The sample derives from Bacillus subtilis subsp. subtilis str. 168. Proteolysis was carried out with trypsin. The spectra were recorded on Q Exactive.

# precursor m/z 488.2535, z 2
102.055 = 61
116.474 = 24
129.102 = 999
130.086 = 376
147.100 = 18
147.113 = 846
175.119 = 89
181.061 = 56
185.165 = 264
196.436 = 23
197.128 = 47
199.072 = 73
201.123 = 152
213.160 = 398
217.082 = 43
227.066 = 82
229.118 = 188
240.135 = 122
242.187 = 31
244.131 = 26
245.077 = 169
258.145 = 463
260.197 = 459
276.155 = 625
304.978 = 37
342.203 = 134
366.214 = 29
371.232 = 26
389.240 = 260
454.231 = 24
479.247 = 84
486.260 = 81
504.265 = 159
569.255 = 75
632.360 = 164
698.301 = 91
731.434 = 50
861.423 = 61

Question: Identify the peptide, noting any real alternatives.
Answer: EDVKDELK
P(correct): 99%
Could also be: n/a

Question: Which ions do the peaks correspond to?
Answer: 102.055: a1; 129.102: y1-H2O; 130.086: y1-NH3; 147.113: y1; 217.082: a2; 227.066: b2-H2O; 242.187: y2-H2O; 244.131: internal-KD; 245.077: b2; 260.197: y2; 366.214: y6++; 371.232: y3-H2O; 389.240: y3; 454.231: b4-H2O; 479.247: precursor-H2O++; 486.260: y4-H2O; 504.265: y4; 569.255: b5-H2O; 632.360: y5; 698.301: b6-H2O; 731.434: y6

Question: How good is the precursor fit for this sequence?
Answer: Taking 488.2533 as the calculated m/z, the error equals +0.4 ppm.

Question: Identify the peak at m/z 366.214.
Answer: m/z 366.214 is y6++: the last 6 residues (VKDELK), charge 2+.